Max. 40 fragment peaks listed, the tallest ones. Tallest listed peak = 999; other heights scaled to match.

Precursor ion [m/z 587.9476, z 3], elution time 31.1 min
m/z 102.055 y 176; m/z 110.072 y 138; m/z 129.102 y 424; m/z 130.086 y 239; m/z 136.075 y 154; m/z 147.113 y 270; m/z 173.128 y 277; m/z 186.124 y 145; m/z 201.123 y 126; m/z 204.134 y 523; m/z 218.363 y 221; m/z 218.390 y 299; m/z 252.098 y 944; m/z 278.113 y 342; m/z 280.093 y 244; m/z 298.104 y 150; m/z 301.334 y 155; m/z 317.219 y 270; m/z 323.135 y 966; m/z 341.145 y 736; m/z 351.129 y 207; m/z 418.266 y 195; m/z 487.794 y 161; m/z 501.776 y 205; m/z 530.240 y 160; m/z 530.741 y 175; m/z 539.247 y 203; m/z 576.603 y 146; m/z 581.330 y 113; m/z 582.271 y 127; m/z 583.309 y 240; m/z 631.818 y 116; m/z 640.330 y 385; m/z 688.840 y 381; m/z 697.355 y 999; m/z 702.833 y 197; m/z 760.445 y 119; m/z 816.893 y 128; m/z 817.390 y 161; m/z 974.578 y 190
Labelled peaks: 147.113 = y1 +K | 204.134 = y2 +G | 317.219 = y3 +I | 418.266 = y4 +T | 581.330 = y5 +Y | 501.776 = y9^2 | 583.309 = y10^2 +Y | 640.330 = y11^2 +N | 697.355 = y12^2 +N | 816.893 = y15^2 +D(-18.01)AA | 298.104 = b3 +ED(-18.01)A | 129.102 = y1-H2O | 130.086 = y1-NH3 | 186.124 = y2-H2O | 201.123 = y4-NH3^2 | 631.818 = y11-NH3^2 | 688.840 = y12-NH3^2 | 280.093 = b3-H2O | 351.129 = b4-H2O | 102.055 = a1 | 582.271 = precursor-NH3^3 | 278.113 = internal NY | 110.072 = immonium H | 136.075 = immonium Y | 817.390 = y15^2 isotope
Possible sequences:
#1 ED(-18.01)AANNYARGHYTIGK - 0.80
#2 E(-18.01)DAANNYARGHYTIGK - 0.10
Too few site-determining ions to place the modification firmly.

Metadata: Sampled organism(s): Mus musculus. Recorded for this sample: strain: C57BL/10J; extract: SDS lysate, MED FASP LysC and trypsin digest. The protease used was trypsin. Note that the data were acquired on Q Exactive HF with HCD fragmentation.